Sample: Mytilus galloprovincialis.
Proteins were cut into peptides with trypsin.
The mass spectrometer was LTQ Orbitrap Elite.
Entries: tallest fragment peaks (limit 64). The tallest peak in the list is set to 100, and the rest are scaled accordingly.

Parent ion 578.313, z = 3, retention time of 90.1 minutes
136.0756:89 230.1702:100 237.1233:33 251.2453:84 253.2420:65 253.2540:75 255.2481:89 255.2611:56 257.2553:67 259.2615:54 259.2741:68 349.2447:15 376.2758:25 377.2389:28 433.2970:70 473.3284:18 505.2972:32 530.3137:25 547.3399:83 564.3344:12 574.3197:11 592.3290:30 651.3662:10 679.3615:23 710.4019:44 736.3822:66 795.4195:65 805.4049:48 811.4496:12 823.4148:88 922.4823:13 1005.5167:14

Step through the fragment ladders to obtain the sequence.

The uncharged mass of the precursor at m/z 578.313 (3+) is 1731.917 Da.

From the C-terminus, the y series, with water plus one proton (19.018) as its origin:
y1 376.2758: +357.2580 = K(+229.16)
y2 433.2970: +57.0212 = G
y3 547.3399: +114.0429 = N
y4 710.4019: +163.0620 = Y
y5 811.4496: +101.0477 = T
Delta (MH+ - last y): 921.47 = an open gap

Reading from the N-terminal end, the b series starts at a proton (1.007):
b1 377.2389: +376.2316 = F with the terminal +229.16
b2 505.2972: +128.0583 = Q
b3 592.3290: +87.0318 = S
b4 679.3615: +87.0325 = S
b5 736.3822: +57.0207 = G
b6 823.4148: +87.0326 = S
b7 922.4823: +99.0675 = V

Record: peptide [TMT6plex]-FQSSGSVTYNGK[TMT6plex], matched; mass 1731.920 Da, calculated.

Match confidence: almost certain
Ions assigned:
ion	m/z
immonium Y	136.08
whole tag	230.17
a(1)	349.24
y(1)	376.28
b(1)	377.24
y(2)	433.30
b(2)	505.30
y(3)-NH3	530.31
y(3)	547.34
a(3)	564.33
b(3)-H2O	574.32
b(3)	592.33
a(4)	651.37
b(4)	679.36
y(4)	710.40
b(5)	736.38
a(6)	795.42
b(6)-H2O	805.40
y(5)	811.45
b(6)	823.41
b(7)	922.48
b(8)-H2O	1005.52